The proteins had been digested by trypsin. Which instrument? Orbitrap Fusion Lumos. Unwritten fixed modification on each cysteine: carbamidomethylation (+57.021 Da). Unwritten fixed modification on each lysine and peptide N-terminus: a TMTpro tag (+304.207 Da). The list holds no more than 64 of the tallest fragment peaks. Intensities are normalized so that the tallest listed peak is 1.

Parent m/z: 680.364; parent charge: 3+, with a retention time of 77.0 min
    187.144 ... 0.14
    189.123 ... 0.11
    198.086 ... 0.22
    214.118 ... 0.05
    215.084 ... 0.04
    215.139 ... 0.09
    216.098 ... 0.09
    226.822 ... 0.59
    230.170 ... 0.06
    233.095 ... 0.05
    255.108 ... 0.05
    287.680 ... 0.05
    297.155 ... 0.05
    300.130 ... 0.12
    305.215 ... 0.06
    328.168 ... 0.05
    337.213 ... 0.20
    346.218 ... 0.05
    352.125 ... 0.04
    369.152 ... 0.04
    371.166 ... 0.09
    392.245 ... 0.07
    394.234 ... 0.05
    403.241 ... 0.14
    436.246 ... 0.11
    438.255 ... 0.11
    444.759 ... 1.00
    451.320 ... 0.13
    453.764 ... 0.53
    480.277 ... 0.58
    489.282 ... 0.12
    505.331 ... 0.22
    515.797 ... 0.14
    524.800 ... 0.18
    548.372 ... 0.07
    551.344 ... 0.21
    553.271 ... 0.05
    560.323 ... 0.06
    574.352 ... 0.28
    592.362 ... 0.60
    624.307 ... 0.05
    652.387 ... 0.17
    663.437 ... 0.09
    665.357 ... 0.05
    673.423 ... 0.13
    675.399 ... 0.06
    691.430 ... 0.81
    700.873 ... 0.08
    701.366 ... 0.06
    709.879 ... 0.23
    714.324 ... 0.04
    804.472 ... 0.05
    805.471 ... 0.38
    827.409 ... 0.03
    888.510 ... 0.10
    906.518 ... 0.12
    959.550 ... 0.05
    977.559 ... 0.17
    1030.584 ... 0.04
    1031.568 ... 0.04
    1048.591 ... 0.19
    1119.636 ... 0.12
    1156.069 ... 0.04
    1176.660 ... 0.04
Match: SLSVNTAAAGGNASLMTIG (confident)
PTMs: only the fixed ones | Theoretical neutral mass: 2038.0689 Da | Bonds covered: 11 of 18
Matched peaks:
    187.144 ... 0.14 <none>
    189.123 ... 0.11 <y2>
    198.086 ... 0.22 <none>
    214.118 ... 0.05 <int. AAA>
    215.084 ... 0.04 <none>
    215.139 ... 0.09 <none>
    216.098 ... 0.09 <none>
    226.822 ... 0.59 <none>
    230.170 ... 0.06 <none>
    233.095 ... 0.05 <none>
    255.108 ... 0.05 <none>
    287.680 ... 0.05 <none>
    297.155 ... 0.05 <none>
    300.130 ... 0.12 <int. AGGN>
    305.215 ... 0.06 <tag ion>
    328.168 ... 0.05 <none>
    337.213 ... 0.20 <none>
    346.218 ... 0.05 <none>
    352.125 ... 0.04 <none>
    369.152 ... 0.04 <none>
    371.166 ... 0.09 <none>
    392.245 ... 0.07 <b1>
    394.234 ... 0.05 <none>
    403.241 ... 0.14 <none>
    436.246 ... 0.11 <none>
    438.255 ... 0.11 <none>
    444.759 ... 1.00 <none>
    451.320 ... 0.13 <none>
    453.764 ... 0.53 <none>
    480.277 ... 0.58 <none>
    489.282 ... 0.12 <none>
    505.331 ... 0.22 <b2>
    515.797 ... 0.14 <none>
    524.800 ... 0.18 <none>
    548.372 ... 0.07 <none>
    551.344 ... 0.21 <none>
    553.271 ... 0.05 <none>
    560.323 ... 0.06 <none>
    574.352 ... 0.28 <b3-H2O>
    592.362 ... 0.60 <b3>
    624.307 ... 0.05 <none>
    652.387 ... 0.17 <none>
    663.437 ... 0.09 <a4>
    665.357 ... 0.05 <none>
    673.423 ... 0.13 <b4-H2O>
    675.399 ... 0.06 <none>
    691.430 ... 0.81 <b4>
    700.873 ... 0.08 <none>
    701.366 ... 0.06 <none>
    709.879 ... 0.23 <none>
    714.324 ... 0.04 <none>
    804.472 ... 0.05 <none>
    805.471 ... 0.38 <b5>
    827.409 ... 0.03 <none>
    888.510 ... 0.10 <b6-H2O>
    906.518 ... 0.12 <b6>
    959.550 ... 0.05 <b7-H2O>
    977.559 ... 0.17 <b7>
    1030.584 ... 0.04 <b8-H2O>
    1031.568 ... 0.04 <b8-NH3>
    1048.591 ... 0.19 <b8>
    1119.636 ... 0.12 <b9>
    1156.069 ... 0.04 <none>
    1176.660 ... 0.04 <b10>